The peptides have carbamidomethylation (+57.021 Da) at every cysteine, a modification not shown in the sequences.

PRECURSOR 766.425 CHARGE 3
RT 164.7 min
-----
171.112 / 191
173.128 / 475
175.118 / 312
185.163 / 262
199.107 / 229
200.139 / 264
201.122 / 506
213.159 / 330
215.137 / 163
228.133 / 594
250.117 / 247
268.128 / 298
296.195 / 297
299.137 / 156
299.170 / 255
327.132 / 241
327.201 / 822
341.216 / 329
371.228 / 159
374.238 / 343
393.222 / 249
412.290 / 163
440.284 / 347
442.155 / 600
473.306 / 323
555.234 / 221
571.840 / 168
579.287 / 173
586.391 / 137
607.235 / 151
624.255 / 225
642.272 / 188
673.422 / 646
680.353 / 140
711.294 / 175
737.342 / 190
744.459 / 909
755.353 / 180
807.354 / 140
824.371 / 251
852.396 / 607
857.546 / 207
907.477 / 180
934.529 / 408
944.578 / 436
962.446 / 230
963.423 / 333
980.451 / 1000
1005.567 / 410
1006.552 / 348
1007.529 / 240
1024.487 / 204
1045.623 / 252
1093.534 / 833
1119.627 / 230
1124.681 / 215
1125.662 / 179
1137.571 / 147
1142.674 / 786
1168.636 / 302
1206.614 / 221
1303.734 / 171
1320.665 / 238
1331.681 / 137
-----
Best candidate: LSIPDNDLSSLPTSIASLVNLK (confidence 99%)
Monoisotopic mass: 2296.2526 Da; Intensity explained: 35%; Source protein: Leucine-rich repeat-containing protein 7 (Lrrc7, Q80TE7); Position in protein: 74-95; Neutral mass: 2296.253 Da
Annotation: a2 at 173.128 | b2 at 201.122 | b3-18 at 296.195 | ASLV internal at 371.228 | y3 at 374.238 | PDND internal at 442.155 | y4 at 473.306 | y11^2 at 571.840 | y5 at 586.391 | PDNDLS internal at 642.272 | y6 at 673.422 | b7-18 at 737.342 | y7 at 744.459 | b7 at 755.353 | y8 at 857.546 | y9 at 944.578 | b10-18 at 1024.487 | y10 at 1045.623 | b11-18 at 1137.571 | y11 at 1142.674
Another precursor seems to contribute: VLNLIQSWADAFR/2 at m/z 766.92, with y1 at 175.118 | b2 at 213.159 | b3 at 327.201 | y3 at 393.222 | b4 at 440.284 | y5 at 579.287 | y7 at 852.396 | y8 at 980.451 | y9 at 1093.534 | y11 at 1320.665

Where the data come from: This one is from Mus musculus. The sample: treatment: proximity labeling with Lamp1 bait. Peptides were generated by digestion with trypsin. Instrument: Q Exactive, HCD.